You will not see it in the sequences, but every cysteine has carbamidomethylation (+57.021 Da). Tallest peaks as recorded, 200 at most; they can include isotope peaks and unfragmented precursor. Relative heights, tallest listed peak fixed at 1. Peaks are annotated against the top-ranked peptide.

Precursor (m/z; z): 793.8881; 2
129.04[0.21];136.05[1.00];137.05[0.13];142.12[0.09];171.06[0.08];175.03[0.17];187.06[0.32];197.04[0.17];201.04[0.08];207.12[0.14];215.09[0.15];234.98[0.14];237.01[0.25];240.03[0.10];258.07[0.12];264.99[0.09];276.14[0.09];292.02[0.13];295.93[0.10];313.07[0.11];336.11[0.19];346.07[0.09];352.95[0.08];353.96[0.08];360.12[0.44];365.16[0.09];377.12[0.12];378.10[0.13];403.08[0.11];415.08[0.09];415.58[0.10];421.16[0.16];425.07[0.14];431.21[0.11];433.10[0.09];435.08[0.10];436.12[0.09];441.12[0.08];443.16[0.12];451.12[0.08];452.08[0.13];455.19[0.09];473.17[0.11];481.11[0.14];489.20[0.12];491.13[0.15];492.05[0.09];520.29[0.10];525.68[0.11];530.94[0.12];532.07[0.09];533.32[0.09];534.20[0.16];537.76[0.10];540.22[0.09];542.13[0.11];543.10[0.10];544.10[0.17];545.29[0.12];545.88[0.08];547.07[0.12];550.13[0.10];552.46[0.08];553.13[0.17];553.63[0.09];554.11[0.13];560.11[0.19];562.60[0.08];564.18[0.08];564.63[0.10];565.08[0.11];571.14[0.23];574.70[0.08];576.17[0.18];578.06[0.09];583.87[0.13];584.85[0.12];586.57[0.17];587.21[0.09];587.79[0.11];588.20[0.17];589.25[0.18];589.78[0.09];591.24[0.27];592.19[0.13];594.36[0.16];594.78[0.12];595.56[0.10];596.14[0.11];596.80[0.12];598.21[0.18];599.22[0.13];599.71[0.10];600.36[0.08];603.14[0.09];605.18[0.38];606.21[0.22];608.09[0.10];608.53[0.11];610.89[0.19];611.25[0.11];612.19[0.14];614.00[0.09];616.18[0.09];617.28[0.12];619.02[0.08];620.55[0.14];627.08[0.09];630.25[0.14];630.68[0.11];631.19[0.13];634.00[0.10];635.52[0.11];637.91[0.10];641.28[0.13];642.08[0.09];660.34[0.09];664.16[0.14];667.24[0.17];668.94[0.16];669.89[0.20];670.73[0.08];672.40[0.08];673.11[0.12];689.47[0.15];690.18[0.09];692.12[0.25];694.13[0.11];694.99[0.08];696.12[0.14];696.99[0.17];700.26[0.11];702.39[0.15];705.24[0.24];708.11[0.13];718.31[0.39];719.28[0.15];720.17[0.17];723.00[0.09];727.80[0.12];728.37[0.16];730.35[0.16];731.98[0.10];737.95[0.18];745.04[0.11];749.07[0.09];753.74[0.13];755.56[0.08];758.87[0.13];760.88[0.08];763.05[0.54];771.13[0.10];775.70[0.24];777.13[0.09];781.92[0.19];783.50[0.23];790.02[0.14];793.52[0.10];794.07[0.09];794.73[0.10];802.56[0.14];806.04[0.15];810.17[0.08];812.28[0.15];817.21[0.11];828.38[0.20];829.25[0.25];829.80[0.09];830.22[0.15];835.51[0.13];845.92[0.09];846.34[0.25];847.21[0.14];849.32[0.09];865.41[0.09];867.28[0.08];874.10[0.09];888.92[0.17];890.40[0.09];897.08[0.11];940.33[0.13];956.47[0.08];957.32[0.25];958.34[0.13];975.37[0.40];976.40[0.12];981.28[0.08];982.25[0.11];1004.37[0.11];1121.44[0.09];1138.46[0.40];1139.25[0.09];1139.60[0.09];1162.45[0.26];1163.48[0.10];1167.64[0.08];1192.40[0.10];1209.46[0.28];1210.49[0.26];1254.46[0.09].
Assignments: y2 = 276.14, y3 = 377.12, y4 = 491.13, y5 = 605.18, y6 = 718.31, y7 = 846.34, y8 = 975.37, y9 = 1138.46, y10 = 1209.46, b2 = 215.09, b3 = 378.10, b5 = 612.19, y1-H2O = 129.04, b2-H2O = 197.04, a2 = 187.06, a4 = 421.16, b3-H2O or y6++ = 360.12, imm. Y = 136.05, y6 M+1 = 719.28, y7 M+1 = 847.21, y8 M+1 = 976.40
Proposed sequence: LTYAYEQLNNTEK - firm
Modified residues: none | Chemical formula: C70H107N17O25 | Bonds covered: 10 of 12 | Protein: Chromosome segregation ATPase-like protein (Tery_1351, Q116B0) | Precursor neutral mass: 1585.762 Da

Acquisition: Sample species: Trichodesmium erythraeum IMS101. Sample details: strain: IMS101. Enzyme: trypsin. For these measurements the instrument was Orbitrap Fusion. Low-resolution MS/MS; allow 0.5 m/z on fragment masses.